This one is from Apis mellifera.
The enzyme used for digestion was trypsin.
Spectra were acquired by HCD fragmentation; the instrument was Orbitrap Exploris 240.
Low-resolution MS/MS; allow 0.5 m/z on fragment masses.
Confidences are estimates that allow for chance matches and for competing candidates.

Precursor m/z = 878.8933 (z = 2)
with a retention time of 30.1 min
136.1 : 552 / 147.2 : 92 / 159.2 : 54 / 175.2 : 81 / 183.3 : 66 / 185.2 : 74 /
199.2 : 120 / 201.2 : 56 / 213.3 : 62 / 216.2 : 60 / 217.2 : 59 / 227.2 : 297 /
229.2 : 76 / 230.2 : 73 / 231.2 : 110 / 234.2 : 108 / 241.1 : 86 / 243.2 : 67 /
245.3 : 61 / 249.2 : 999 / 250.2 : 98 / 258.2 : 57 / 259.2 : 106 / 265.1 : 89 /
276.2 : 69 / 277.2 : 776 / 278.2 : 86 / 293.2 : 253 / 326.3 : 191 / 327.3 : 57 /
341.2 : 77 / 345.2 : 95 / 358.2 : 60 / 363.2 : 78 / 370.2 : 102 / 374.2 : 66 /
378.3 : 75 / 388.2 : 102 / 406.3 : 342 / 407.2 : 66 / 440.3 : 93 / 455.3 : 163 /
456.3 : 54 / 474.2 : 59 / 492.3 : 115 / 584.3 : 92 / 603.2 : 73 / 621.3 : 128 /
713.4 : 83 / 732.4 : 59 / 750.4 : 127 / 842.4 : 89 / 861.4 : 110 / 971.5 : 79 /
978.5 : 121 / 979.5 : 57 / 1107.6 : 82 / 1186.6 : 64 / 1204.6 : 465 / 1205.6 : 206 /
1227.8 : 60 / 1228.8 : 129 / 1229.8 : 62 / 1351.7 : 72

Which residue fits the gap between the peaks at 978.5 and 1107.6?
Spacing 129.1 -> glutamate (E), residue mass 129.0.

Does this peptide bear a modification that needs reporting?
No, none.

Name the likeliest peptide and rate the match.
IYEFPEVEEEEESK (very strong, 99%)

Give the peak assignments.
imm(Y) 136.1, y1 147.2, y2-H2O 216.2, y2 234.2, a2 249.2, b2-H2O 259.2, b2 277.2, y3-H2O 345.2, y3 363.2, a3 378.3, b3-H2O 388.2, b3 406.3, b3 isotope 407.2, y7 2+ 440.3, y4-H2O 474.2, y4 492.3, y5 621.3, y6-H2O 732.4, y6 750.4, y7-H2O 861.4, y8 978.5, y8 isotope 979.5, y9 1107.6, y10-H2O 1186.6, y10 1204.6, y10 isotope 1205.6, y11 1351.7

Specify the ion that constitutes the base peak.
Assignment for m/z 249.2: a2, i.e. the first 2 residues (IY), charge 1+, minus CO.

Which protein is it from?
Septin-7 isoform X1 (725834, A0A7M7L3X1), residues 439 to 452.